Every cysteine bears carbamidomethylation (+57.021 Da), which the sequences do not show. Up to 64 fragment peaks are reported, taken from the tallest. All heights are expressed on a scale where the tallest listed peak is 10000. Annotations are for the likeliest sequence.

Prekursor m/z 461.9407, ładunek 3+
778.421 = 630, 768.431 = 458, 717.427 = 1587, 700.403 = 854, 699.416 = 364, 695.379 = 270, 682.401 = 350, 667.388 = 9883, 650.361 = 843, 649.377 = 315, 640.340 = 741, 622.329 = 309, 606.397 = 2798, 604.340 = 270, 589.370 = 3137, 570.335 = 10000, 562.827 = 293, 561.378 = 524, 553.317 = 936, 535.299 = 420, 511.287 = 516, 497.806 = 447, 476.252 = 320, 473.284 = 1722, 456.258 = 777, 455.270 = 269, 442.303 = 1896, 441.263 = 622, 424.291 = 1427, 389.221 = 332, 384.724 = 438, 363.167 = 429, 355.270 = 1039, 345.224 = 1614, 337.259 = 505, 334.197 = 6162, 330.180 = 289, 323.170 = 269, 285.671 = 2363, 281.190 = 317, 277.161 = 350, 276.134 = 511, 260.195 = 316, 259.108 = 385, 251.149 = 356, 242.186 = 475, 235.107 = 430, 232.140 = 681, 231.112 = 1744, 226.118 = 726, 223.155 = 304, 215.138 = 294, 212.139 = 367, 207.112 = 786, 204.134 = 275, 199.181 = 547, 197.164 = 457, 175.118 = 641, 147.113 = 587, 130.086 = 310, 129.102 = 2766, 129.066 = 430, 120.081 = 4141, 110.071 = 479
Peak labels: 175.118 y(1) +R | 232.140 y(2) +G | 345.224 y(3) +L | 473.284 y(4) +Q | 570.335 y(5) +P | 285.671 y(5)^2+ | 667.388 y(6) +P | 334.197 y(6)^2+ | 242.186 b(2) +KL | 355.270 b(3) +I | 442.303 b(4) +S | 589.370 b(5) +F | 717.427 b(6) +Q | 455.270 y(4)-H2O | 277.161 y(5)-NH3^2+ | 650.361 y(6)-NH3 | 778.421 y(7)-NH3 | 337.259 b(3)-H2O | 424.291 b(4)-H2O | 699.416 b(6)-H2O | 700.403 b(6)-NH3 | 561.378 a(5) | 207.112 SF-CO internal | 226.118 QP internal | 235.107 SF internal | 276.134 FQ internal | 323.170 QPP internal | 363.167 SFQ internal | 476.252 ISFQ internal | 120.081 imm F
Assignment: KLISFQPPQLGR
Est. probability: 99%
PTMs: none; Molecular formula: C64H106N18O16; Calculated monoisotopic mass: 1382.8034 Da; Matched intensity: 73%; Bond coverage: 10 of 11; Precursor neutral mass: 1382.800 Da

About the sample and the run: The sample: run type: standard. Which fragmentation method? HCD. The sample consists of synthetic peptides.